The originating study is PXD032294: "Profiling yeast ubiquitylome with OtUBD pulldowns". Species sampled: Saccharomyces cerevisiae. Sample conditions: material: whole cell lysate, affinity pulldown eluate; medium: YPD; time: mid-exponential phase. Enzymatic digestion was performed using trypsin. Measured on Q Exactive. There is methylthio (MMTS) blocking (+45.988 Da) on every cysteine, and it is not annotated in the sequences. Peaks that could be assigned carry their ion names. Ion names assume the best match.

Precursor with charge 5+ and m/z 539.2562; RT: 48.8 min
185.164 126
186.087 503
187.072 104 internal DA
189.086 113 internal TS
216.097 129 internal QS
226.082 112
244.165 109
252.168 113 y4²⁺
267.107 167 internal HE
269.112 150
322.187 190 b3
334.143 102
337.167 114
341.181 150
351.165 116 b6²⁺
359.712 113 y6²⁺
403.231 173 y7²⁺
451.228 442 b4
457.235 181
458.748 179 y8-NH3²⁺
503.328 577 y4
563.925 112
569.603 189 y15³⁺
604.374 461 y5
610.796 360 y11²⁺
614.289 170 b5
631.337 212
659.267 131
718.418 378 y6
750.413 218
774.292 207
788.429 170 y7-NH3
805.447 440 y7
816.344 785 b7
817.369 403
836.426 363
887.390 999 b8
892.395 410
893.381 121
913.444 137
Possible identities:
* ALHEYSDAVNEDKGDDQSNTSLKR	near certain
Precursor mass error: +2.7 ppm
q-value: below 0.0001
Protein match: SRP-independent targeting protein 1 (SND1, Q04007)
Protein positions: 284-307
Order taken from the database: A1-H3, N10-K13, G14-Q17, S21-R24